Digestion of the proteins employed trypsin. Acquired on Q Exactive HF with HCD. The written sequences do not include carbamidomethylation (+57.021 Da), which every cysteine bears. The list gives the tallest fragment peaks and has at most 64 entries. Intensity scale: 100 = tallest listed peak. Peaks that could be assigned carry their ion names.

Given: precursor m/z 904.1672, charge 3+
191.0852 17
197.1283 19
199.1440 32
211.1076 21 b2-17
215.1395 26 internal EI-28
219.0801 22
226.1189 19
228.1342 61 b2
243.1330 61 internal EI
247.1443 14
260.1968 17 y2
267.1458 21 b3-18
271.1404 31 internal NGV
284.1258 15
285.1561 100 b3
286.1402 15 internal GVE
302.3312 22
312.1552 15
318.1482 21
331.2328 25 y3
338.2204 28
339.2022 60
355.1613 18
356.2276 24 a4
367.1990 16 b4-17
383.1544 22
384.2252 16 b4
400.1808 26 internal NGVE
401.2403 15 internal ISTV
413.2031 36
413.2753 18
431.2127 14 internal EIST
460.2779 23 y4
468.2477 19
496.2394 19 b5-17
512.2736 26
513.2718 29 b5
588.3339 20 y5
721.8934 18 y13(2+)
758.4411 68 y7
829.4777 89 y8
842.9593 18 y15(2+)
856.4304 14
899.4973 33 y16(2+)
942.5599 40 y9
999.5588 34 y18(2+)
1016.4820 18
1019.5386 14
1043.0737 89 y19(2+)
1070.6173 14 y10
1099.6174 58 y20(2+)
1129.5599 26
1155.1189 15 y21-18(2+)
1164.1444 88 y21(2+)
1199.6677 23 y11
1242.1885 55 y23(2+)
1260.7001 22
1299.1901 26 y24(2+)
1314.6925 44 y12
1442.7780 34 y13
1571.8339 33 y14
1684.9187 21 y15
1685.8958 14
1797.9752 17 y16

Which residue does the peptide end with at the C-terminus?
It is lysine (K).

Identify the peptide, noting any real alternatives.
  INGVEISTVLLEKDEQIAGLQEALK - 99%

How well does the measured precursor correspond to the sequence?
A theoretical m/z of 904.1673 puts the error at -0.1 ppm.